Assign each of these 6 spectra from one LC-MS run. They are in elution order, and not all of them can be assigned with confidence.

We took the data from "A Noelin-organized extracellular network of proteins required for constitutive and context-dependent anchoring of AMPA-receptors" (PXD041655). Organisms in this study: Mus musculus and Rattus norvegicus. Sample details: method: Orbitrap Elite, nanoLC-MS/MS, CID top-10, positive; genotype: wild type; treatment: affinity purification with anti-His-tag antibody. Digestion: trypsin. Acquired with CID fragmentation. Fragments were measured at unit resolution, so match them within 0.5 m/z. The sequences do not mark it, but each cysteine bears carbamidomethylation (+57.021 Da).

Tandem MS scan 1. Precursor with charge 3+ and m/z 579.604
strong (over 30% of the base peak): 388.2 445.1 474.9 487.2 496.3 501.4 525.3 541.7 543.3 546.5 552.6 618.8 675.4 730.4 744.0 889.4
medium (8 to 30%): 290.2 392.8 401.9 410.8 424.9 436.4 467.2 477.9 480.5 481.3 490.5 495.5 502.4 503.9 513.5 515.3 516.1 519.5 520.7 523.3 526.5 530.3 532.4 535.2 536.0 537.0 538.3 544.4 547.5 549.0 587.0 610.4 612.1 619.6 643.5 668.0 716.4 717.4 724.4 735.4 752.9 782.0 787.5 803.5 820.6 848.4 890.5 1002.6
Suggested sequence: YSHISM(+15.99)LD(-18.01)YNPKDR [very likely]
Mods: oxidation on M6 and dehydration on D8; Formula: C76H113N21O24S; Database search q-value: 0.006
Explained peaks: 290.2 [y2] | 388.2 [b3] | 424.9 [b7^2] | 445.1 [y7^2] | 496.3 [y12^3] | 515.3 [y4] | 516.1 [y4 M+1] | 525.3 [y13^3] | 618.8 [y10^2] | 675.4 [y11^2] | 724.4 [b12^2] | 744.0 [y12^2] | 782.0 [b13^2] | 787.5 [y13^2] | 848.4 [b7] | 889.4 [y7] | 890.5 [y7 M+1] | 1002.6 [y8]

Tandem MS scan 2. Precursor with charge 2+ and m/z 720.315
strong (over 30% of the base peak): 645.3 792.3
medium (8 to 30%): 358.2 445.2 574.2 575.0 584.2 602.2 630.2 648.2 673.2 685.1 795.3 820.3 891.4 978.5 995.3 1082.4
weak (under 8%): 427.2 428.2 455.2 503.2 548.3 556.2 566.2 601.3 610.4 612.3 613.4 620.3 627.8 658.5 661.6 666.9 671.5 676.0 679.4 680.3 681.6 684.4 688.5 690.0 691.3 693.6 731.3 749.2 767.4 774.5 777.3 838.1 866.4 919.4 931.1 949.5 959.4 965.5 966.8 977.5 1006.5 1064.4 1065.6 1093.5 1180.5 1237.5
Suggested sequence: DSGSSS(+27.99)VFAESPGGK [toss-up]; or DSGSS(+27.99)SVFAESPGGK [long shot]; or DSGS(+27.99)SSVFAESPGGK [long shot]
Same sequence; the site is what is uncertain.
Explained peaks (top candidate): 358.2 [y4] | 427.2 [y5-18] | 445.2 [y5] | 556.2 [y6-18] | 574.2 [y6] | 630.2 [b7-18] | 645.3 [y7] | 648.2 [b7] | 777.3 [b8-18] | 792.3 [y8] | 795.3 [b8] | 866.4 [b9] | 891.4 [y9] | 995.3 [b10] | 1006.5 [y10] | 1064.4 [b11-18] | 1082.4 [b11] | 1093.5 [y11] | 1180.5 [y12] | 1237.5 [y13]

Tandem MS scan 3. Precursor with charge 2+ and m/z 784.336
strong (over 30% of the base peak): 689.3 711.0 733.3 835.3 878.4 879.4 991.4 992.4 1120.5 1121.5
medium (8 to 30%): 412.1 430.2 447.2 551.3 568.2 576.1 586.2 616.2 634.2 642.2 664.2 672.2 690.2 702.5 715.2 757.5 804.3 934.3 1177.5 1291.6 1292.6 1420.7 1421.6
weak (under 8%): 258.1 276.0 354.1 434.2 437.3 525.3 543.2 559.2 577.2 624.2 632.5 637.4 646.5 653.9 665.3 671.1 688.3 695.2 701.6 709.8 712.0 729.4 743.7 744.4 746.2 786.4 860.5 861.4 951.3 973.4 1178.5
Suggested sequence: CICTVVAPQQTMC [likely]
Explained peaks: 434.2 [b3] | 616.2 [b5-18] | 634.2 [b5] | 715.2 [b6-18] | 733.3 [b6] | 746.2 [y6-18] | 786.4 [b7-18] | 804.3 [b7] | 835.3 [y7] | 934.3 [y8]

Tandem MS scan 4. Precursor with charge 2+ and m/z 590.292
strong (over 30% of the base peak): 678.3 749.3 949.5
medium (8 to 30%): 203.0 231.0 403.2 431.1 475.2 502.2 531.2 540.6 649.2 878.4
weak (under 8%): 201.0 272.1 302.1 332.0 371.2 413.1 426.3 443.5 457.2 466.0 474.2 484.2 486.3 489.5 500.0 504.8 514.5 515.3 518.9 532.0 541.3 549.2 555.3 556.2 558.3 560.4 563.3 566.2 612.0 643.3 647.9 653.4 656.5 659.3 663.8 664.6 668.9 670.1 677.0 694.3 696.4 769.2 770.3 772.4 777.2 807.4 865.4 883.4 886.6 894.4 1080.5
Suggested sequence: VMAEAFQS(+27.99)LR [likely]
Explained peaks: 203.0 [a2] | 231.0 [b2] | 302.1 [b3] | 403.2 [y3] | 413.1 [b4-18] | 431.1 [b4] | 475.2 [y8^2] | 484.2 [b5-18] | 502.2 [b5] | 531.2 [y4] | 532.0 [y4 M+1] | 540.6 [y9^2] | 649.2 [b6] | 678.3 [y5] | 749.3 [y6] | 777.2 [b7] | 878.4 [y7] | 949.5 [y8] | 1080.5 [y9]

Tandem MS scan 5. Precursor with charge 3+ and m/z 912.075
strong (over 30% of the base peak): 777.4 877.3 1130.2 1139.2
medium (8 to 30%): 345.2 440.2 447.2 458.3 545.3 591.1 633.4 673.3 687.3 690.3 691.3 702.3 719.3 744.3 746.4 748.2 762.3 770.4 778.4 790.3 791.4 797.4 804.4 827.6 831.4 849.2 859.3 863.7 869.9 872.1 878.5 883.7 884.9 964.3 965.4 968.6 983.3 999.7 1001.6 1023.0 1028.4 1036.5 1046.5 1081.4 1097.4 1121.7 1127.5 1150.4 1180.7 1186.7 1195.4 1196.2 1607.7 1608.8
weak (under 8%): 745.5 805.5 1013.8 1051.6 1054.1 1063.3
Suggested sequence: not identified

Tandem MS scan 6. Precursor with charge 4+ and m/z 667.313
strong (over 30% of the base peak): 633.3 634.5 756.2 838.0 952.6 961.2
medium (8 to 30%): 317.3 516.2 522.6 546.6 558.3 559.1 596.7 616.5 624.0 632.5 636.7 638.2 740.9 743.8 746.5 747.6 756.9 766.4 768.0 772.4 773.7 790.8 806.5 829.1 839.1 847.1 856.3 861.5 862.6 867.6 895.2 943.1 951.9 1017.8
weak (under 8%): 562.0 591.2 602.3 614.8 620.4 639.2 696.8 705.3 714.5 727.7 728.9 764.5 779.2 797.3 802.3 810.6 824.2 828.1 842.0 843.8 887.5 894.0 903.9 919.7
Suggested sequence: VHYAYQTN(+0.98)ASTYEYIDIPFQNK [toss-up]; or VHYAYQ(+0.98)TNASTYEYIDIPFQNK [long shot]
Same sequence; the site is what is uncertain.
Explained peaks (top candidate): 633.3 [y5] | 634.5 [y5 M+1] | 746.5 [y6] | 766.4 [y12^2] | 838.0 [b14-18^2] | 847.1 [b14^2] | 861.5 [y7] | 862.6 [y7 M+1] | 961.2 [b16^2] | 1017.8 [b17^2]